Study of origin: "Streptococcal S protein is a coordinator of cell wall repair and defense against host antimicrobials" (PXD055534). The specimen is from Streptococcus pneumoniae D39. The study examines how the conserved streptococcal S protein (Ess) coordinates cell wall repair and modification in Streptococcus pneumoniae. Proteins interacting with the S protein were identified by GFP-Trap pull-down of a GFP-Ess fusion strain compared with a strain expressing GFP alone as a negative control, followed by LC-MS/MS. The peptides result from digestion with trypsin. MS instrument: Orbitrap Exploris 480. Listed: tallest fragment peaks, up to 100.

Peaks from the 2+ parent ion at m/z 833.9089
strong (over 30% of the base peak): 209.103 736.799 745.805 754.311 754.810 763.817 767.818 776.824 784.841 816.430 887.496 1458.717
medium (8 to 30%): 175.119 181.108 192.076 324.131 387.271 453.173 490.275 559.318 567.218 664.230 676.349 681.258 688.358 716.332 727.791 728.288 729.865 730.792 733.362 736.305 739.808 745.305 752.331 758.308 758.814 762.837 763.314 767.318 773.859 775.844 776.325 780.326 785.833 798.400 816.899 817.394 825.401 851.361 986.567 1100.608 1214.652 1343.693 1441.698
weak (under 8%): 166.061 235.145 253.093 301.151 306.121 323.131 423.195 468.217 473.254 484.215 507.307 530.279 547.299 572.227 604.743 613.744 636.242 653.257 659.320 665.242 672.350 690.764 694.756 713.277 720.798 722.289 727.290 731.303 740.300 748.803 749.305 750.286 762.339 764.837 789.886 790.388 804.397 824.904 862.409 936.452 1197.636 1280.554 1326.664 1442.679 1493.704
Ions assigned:
175.119 → y1
181.108 → a2
209.103 → b2
306.121 → b3-H2O
324.131 → b3
387.271 → y3
453.173 → b4
559.318 → y5
567.218 → b5
664.230 → b6-NH3
672.350 → y12^2
681.258 → b6
688.358 → y6
729.865 → y13^2
752.331 → a7
780.326 → b7
789.886 → y14-NH3^2
790.388 → y14-NH3^2+i
798.400 → y14^2
824.904 → precursor-H2O^2
825.401 → precursor-NH3^2
851.361 → b8
887.496 → y8
986.567 → y9
1100.608 → y10
1197.636 → y11-NH3
1214.652 → y11
1280.554 → b12
1326.664 → y12-NH3
1343.693 → y12
1441.698 → y13-NH3
1458.717 → y13
Peptide call: AHDENNVAKEGDIVR
P(correct): 0.99
Precursor error: -2.3 ppm; Intensity explained: 38%; Cleavages seen: 12 of 14; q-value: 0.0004; Order taken from the database: G11-D12, I13-V14